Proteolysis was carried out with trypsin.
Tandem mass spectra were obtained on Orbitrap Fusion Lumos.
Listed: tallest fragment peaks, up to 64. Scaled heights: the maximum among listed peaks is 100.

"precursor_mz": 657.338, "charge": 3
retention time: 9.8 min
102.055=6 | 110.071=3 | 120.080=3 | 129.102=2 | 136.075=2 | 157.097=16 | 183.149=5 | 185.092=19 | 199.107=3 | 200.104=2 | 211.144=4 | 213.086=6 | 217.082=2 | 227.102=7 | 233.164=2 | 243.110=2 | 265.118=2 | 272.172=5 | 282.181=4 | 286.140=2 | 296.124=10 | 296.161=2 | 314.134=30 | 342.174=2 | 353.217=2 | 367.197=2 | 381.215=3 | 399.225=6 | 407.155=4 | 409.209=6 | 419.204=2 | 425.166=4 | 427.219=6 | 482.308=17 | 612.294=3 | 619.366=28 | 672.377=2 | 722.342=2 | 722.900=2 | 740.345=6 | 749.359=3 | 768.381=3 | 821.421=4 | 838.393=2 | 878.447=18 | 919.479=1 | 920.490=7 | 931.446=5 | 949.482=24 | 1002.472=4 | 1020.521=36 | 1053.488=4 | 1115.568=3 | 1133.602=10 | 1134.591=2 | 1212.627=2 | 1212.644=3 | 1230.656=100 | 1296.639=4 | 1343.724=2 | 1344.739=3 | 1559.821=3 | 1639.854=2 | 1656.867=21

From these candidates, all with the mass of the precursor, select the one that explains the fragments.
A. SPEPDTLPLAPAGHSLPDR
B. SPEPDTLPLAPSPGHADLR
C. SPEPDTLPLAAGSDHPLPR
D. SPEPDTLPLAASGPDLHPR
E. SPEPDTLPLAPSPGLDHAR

C, that is, SPEPDTLPLAAGSDHPLPR. The matched b and y ions number 12 for A, 12 for B, 16 for C, 14 for D and 12 for E.

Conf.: 99%
Peak labels:
imm E 102.055
imm H 110.071
a2 157.097
int. LP-28 183.149
b2 185.092
int. PE-28 199.107
int. AAG 200.104
int. LP 211.144
int. PD 213.086
int. DT 217.082
int. PE 227.102
y2 272.172
int. PLA 282.181
a3 286.140
b3-18 296.124
b3 314.134
int. PLAA 353.217
int. PDTL 427.219
y4 482.308
y5 619.366
y13^2+ 672.377
y14^2+ 722.900
b7 740.345
y7 821.421
y8 878.447
y9 949.482
y10 1020.521
y11 1133.602
y12-18 1212.644
y12 1230.656
y15 1559.821
y16-17 1639.854
y16 1656.867